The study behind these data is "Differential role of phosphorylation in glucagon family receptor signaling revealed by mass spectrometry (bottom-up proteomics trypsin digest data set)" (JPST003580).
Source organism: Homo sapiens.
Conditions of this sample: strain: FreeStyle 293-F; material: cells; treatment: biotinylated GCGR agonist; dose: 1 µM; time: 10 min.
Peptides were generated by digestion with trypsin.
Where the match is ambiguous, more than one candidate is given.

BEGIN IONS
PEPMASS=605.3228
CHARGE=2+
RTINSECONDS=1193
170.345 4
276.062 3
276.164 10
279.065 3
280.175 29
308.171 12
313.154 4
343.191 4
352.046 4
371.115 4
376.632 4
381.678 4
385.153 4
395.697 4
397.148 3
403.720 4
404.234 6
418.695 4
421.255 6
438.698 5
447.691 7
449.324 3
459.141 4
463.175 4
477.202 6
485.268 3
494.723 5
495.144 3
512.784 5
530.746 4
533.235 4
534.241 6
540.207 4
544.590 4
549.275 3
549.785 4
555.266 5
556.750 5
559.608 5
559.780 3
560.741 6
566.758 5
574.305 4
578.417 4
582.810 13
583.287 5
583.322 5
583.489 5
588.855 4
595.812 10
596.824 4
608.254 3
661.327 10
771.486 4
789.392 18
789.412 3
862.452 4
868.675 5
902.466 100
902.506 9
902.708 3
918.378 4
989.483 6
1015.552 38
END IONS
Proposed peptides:
- H[Carbamidomethyl]ILQQQETR: 0.50
- [Carbamidomethyl]-HILQQQETR: 0.40
From protein: Probable helicase with zinc finger domain (HELZ, P42694)
Location: 684-692
Species: Homo sapiens
Observed mass: 1208.631 Da
Marked peaks (best match): y2 +TR at 276.164, y5 +QQE at 661.327, y7 +LQ at 902.466, y8 +I at 1015.552, b2 +H[Carbamidomethyl]I at 308.171, b3 +L at 421.255, a2 at 280.175